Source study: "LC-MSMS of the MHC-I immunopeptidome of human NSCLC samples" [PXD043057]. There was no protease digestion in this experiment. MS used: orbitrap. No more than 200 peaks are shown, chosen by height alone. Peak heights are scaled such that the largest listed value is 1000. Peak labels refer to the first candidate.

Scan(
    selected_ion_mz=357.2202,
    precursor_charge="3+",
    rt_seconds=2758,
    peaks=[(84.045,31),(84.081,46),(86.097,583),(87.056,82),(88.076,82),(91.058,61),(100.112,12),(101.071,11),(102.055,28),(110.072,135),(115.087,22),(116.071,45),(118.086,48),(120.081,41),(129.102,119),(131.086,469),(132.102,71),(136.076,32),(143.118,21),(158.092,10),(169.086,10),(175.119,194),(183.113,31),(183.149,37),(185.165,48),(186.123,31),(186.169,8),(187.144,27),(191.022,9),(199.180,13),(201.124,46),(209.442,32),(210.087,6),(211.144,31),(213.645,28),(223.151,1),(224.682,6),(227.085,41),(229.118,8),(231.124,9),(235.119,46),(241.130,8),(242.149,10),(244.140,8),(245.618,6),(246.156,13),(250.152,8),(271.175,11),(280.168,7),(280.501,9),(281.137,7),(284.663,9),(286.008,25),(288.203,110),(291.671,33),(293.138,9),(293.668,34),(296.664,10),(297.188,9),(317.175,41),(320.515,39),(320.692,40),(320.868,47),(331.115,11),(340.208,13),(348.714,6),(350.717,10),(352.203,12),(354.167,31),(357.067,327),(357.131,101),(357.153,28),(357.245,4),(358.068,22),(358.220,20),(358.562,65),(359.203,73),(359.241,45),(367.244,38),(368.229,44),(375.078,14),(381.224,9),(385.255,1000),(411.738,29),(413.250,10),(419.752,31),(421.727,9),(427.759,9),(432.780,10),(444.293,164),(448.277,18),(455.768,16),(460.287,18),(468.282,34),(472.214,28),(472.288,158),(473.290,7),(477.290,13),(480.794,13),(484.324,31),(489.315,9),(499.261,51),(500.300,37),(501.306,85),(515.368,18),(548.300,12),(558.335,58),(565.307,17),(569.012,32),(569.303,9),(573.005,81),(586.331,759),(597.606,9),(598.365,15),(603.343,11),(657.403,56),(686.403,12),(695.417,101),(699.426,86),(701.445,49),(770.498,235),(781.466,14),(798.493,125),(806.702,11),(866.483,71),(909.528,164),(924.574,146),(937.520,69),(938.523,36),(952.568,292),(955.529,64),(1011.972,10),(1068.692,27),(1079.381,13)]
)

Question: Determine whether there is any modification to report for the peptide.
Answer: No.

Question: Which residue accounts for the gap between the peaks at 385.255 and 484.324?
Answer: Subtraction gives 99.069, which matches the residue mass of valine (V) (99.068).

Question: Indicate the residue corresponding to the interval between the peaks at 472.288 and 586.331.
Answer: The interval measures 114.043 and matches asparagine (N), residue mass 114.043.

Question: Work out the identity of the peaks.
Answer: y1 175.119; y2 288.203; y3 385.255; y4 484.324; y5 598.365; b3 359.203; b4 472.288; b5 586.331; b5++ 293.668; y1-NH3 158.092; y2-NH3 271.175; y3-H2O 367.244; y3-NH3 368.229; b2-NH3 241.130; b5-NH3 569.303; b5-H2O++ 284.663; a4 444.293; a5 558.335; internal PL-CO 183.149; internal PL 211.144; Imm-L/I 86.097; Imm-N 87.056; b4 iso1 473.290

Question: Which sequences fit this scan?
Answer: TRTINVPLR [99%]

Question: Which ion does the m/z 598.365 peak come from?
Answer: Assignment for m/z 598.365: y5, i.e. the last 5 residues (NVPLR), charge 1+.